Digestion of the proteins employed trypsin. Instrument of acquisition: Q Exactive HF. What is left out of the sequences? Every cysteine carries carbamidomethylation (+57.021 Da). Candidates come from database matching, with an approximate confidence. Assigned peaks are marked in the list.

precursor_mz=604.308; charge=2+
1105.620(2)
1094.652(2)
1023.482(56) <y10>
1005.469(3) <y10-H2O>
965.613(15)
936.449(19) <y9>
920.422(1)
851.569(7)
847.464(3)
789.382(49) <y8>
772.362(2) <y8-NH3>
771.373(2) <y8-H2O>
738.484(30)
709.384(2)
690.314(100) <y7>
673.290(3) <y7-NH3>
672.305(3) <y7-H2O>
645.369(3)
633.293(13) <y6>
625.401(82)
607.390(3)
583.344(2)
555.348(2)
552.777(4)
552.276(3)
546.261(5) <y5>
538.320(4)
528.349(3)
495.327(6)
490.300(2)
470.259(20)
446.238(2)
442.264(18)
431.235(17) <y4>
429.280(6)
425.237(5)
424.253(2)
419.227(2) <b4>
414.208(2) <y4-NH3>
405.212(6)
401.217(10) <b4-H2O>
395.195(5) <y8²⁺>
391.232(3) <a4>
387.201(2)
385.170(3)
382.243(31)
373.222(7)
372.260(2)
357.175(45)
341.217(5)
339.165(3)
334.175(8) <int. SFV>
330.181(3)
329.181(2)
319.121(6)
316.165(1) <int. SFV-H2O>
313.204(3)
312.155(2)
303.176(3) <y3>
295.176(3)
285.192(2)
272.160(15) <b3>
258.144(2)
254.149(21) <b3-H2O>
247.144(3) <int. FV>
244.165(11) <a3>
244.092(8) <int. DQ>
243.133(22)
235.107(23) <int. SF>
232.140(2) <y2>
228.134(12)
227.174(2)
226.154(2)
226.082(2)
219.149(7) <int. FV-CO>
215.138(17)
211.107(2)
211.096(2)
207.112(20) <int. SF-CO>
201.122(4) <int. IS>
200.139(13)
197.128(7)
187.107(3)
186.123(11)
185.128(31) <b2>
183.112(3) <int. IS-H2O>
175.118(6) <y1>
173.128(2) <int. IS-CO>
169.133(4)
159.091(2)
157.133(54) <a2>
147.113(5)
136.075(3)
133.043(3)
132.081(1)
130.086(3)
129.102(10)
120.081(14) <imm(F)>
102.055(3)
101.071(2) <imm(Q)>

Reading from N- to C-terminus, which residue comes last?
R = arginine.

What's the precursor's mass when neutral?
1206.601 Da, i.e. (m/z − 1.00728) × 2.

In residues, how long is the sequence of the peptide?
The peptide is 12 residues long.

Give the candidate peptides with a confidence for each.
1. AISFVGSDQAGR, 99%

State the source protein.
methylmalonate-semialdehyde dehydrogenase (CoA acylating) (LOC116297478, A0A6P8IA40, Actinia tenebrosa), residues 246 to 257.

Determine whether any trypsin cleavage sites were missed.
Missed cleavages: none.